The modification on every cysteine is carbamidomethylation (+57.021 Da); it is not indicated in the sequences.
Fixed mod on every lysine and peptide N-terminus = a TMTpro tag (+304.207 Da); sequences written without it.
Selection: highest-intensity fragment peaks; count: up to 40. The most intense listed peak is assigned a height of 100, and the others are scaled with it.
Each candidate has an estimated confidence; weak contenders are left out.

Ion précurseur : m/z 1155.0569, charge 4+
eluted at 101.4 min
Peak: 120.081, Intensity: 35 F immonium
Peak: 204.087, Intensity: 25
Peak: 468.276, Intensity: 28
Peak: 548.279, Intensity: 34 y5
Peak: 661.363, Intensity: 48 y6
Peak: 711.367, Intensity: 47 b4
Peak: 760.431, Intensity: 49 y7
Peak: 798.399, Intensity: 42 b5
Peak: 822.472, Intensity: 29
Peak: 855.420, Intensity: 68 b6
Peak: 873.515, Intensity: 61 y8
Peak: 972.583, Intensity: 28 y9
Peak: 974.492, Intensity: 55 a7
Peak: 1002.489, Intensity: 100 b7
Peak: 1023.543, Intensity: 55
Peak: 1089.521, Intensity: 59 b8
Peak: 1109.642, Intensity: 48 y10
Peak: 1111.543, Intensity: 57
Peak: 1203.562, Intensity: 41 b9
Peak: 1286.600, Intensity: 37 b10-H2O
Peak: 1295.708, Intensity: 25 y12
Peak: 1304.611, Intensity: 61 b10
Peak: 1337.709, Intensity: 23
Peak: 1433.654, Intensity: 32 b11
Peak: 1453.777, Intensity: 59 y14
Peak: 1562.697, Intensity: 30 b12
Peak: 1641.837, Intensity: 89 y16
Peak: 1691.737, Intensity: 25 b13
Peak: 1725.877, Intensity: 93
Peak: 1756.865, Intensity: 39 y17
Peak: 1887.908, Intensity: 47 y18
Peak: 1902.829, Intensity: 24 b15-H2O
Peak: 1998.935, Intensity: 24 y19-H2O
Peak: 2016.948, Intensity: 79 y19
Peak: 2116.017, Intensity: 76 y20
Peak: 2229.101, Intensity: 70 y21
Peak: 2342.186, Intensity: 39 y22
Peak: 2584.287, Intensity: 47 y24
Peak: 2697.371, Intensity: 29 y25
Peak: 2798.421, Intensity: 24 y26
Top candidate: STSMSGFSNTEEEQTLNQLLVEMDGMGTADHVIVLASTNR (confidence 99%)
PTMs: only the fixed ones | Elemental formula: C186[13C]7H315N51[15N]2O71S3 | Calculated monoisotopic mass: 4616.2005 Da | Mass error: -0.4 ppm | Backbone bonds with an ion: 28 of 39 | Protein: Mitochondrial inner membrane m-AAA protease component paraplegin (Spg7, Q7TT47) | Location: 418-457 | Species: Rattus norvegicus

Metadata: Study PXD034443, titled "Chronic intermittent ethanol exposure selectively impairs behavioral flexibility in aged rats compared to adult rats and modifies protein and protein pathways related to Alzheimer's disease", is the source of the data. The sample was prepared from Rattus norvegicus. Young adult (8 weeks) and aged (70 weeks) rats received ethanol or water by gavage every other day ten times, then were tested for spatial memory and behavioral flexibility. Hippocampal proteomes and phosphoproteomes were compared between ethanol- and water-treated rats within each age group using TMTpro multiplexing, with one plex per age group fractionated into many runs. Experimental condition: material: hippocampus; time: young adult (8 weeks old at start); tmt mix: ethanol gavage and water gavage rats; fraction: 20. Enzymatic digestion was performed using trypsin. Instrument for these spectra: Q Exactive HF.